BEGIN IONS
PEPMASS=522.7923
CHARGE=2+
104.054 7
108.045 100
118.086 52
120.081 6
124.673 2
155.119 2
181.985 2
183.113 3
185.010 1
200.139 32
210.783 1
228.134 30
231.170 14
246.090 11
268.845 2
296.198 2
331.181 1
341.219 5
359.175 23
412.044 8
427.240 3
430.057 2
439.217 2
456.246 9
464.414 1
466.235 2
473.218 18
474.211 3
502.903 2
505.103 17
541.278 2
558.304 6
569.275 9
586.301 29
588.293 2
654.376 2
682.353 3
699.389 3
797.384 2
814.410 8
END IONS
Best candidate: NIMNLIDIV
Confidence in the match: outside chance
Other contenders: NIMNIIDLV [outside chance]; NIMNIIDIV [outside chance]
The sequence fits with Ile and with Leu.
Peak identities for the leading candidate: [(104.054, "imm(M)"), (118.086, "y1"), (200.139, "a2"), (228.134, "b2"), (231.170, "y2"), (246.090, "internal MN"), (331.181, "a3"), (341.219, "internal NLI"), (359.175, "b3"), (456.246, "internal NLID"), (473.218, "b4"), (558.304, "a5"), (569.275, "b5-NH3"), (586.301, "b5"), (682.353, "b6-NH3"), (699.389, "b6"), (797.384, "b7-NH3"), (814.410, "b7")]

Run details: The sample comes from Mus musculus. The sample: material: brain. The proteins were cleaved with trypsin. Mass spectrometer used: Q Exactive.